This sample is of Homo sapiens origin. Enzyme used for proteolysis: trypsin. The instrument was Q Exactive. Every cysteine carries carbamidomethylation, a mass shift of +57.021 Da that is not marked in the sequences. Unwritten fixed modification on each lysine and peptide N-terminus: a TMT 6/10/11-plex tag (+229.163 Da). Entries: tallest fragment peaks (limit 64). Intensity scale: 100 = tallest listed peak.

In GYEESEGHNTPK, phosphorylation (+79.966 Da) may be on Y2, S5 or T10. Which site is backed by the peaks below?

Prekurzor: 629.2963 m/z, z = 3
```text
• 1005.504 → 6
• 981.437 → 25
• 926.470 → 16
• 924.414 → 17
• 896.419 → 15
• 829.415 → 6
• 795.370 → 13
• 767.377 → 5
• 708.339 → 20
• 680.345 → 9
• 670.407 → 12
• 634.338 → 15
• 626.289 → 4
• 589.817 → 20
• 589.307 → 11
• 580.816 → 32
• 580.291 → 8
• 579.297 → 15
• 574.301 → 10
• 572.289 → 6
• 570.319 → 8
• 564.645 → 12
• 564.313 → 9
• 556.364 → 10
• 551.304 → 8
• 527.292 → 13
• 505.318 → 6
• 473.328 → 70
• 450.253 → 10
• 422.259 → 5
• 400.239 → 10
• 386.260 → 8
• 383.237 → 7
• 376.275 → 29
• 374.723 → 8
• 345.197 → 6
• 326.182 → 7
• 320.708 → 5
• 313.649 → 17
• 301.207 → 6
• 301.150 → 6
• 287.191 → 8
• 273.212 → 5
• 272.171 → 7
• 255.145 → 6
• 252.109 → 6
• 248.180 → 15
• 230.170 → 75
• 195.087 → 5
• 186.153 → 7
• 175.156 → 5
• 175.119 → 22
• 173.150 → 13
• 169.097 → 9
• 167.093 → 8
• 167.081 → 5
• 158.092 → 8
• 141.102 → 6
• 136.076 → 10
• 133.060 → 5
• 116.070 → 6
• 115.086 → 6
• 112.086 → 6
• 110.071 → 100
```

T10, not S5, is consistent with b5 at 795.370, b6 at 924.414 and b7 at 981.437. Putting the modification on T10 matches b4 at 708.339, b6 at 924.414 and b7 at 981.437; putting it on Y2 does not. It is on T10, making the peptide GYEESEGHNT(ph)PK.

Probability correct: 99%
Annotation:
imm(H)	110.071
imm(Y)	136.076
int. GH-CO	167.093
int. GH	195.087
tag ion	230.170
int. HN	252.109
b1	287.191
y1	376.275
a2	422.259
b2	450.253
y2	473.328
a3	551.304
y3-H3PO4	556.364
b3	579.297
y4-H3PO4	670.407
a4	680.345
b4	708.339
a5	767.377
b5	795.370
a6	896.419
b6	924.414
b7	981.437